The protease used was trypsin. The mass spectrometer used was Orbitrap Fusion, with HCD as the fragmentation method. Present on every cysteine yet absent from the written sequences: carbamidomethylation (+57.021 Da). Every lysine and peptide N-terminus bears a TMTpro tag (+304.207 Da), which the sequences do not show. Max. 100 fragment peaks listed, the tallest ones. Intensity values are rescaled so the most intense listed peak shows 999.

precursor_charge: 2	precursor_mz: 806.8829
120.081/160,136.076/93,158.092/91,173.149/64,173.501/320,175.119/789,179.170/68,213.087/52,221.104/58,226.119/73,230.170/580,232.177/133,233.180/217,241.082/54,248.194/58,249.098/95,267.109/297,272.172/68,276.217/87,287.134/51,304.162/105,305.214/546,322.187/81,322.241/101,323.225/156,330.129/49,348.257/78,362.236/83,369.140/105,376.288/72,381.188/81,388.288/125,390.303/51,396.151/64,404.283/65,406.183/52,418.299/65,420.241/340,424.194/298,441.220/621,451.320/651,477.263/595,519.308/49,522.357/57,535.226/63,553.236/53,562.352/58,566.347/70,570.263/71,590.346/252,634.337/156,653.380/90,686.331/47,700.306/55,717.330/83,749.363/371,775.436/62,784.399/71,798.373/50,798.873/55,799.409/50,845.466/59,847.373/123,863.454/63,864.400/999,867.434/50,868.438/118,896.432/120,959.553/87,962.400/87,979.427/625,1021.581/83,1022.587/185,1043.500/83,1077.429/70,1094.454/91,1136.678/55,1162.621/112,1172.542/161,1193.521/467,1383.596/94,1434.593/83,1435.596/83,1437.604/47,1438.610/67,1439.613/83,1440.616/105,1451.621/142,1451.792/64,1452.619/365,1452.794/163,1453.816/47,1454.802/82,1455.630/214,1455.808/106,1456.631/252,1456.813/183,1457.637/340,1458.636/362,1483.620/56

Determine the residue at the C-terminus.
R (arginine).

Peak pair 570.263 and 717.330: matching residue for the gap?
They sit 147.067 apart, and that matches phenylalanine (F) (residue mass 147.068).

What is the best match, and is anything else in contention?
DVDDFFEHER
Confidence: near certain, 99%

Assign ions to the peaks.
immonium F at 120.081, y1-NH3+ at 158.092, y1+ at 175.119, y2-NH3+ at 287.134, y2+ at 304.162, whole tag at 305.214, int(VDD) at 330.129, int(EHE) at 396.151, b1+ at 420.241, y3-NH3+ at 424.194, y3+ at 441.220, b2+ at 519.308, y4-NH3+ at 553.236, y4+ at 570.263, b3+ at 634.337, y5-NH3+ at 700.306, y5+ at 717.330, b4+ at 749.363, parent-NH3++ at 798.373, parent-NH3++ iso1 at 798.873, y6-NH3+ at 847.373, y6+ at 864.400, a5+ at 868.438, b5+ at 896.432, y7-NH3+ at 962.400, y7+ at 979.427, b6+ at 1043.500, y8-NH3+ at 1077.429, y8+ at 1094.454, b7+ at 1172.542, y9+ at 1193.521
Probably mixed in: GDLPSALSDK, charge 2, m/z 805.97; its peaks: y1+ at 451.320, b2+ at 477.263, y2+ at 566.347, b3+ at 590.346, y3+ at 653.380, b6+ at 845.466, y7+ at 1021.581